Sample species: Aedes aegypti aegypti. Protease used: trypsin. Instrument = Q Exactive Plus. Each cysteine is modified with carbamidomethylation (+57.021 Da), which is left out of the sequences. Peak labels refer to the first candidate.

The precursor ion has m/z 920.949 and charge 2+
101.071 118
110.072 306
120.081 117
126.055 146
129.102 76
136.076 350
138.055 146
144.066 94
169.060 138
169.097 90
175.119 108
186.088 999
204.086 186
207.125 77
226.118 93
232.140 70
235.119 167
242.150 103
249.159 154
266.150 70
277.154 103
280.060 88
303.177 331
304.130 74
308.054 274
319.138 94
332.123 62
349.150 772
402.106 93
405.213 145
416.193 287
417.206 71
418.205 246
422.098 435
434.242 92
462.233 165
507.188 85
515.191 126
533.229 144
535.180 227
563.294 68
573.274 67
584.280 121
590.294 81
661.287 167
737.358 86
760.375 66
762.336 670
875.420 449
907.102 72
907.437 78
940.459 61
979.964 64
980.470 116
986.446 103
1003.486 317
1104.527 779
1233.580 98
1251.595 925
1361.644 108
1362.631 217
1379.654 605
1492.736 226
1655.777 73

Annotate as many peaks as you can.
b2 (186.088); y11 (1251.595); y10 (1104.527); b3 (349.150); y7 (762.336); y12 (1379.654); y8 (875.420); immonium Y (136.076); y3 (303.177); y9 (1003.486); y4 (418.205); y13 (1492.736); y12-NH3 (1362.631); y6 (661.287); b4 (462.233); YL-CO internal (249.159); QYL internal (405.213); y5 (533.229); b2-NH3 (169.060); immonium Q (101.071); immonium F (120.081); y12-H2O (1361.644); y1 (175.119); LQ internal (242.150); YL internal (277.154); y9-NH3 (986.446); y11-H2O (1233.580); a4 (434.242); b6 (737.358); b5 (590.294); y2 (232.140); b3-NH3 (332.123)

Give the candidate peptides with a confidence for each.
GQYLQFTQITQDDAGR - high

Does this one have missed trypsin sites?
No.

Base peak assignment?
What appears at m/z 186.088 is b2, namely the first 2 residues (GQ), charge 1+.

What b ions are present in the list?
b2, b3, b4, b5 and b6.